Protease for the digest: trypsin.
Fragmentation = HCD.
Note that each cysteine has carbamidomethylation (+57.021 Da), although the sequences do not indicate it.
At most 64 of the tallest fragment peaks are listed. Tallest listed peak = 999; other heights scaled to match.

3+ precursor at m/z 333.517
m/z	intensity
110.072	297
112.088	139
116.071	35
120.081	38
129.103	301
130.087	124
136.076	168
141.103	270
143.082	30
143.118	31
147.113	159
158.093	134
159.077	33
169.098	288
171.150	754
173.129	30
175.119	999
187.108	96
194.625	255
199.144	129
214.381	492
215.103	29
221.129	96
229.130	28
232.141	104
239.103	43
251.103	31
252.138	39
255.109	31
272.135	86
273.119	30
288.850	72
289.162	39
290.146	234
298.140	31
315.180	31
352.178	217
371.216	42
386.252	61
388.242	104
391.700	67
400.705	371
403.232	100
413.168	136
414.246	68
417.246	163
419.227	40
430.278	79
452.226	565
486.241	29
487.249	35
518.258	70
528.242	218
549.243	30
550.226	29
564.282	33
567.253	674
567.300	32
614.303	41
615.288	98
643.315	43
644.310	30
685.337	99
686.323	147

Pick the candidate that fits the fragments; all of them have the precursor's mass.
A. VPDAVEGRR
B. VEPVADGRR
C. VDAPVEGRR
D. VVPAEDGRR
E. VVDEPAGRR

Answer D: VVPAEDGRR. Count of matched b and y ions: 3 for A, 4 for B, 4 for C, 7 for D and 5 for E.

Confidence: 0.99
Explained peaks: {"175.119": "y1", "171.150": "a2", "400.705": "y7 2+", "194.625": "y3 2+", "352.178": "y6 2+", "686.323": "y6-NH3", "112.088": "imm R-NH3", "413.168": "int PAED", "158.093": "y1-NH3", "199.144": "b2", "388.242": "y3", "685.337": "y6-H2O", "615.288": "y5-NH3", "391.700": "y7-H2O 2+", "371.216": "y3-NH3", "614.303": "y5-H2O", "252.138": "y4 2+", "298.140": "int PAE", "486.241": "y4-NH3"}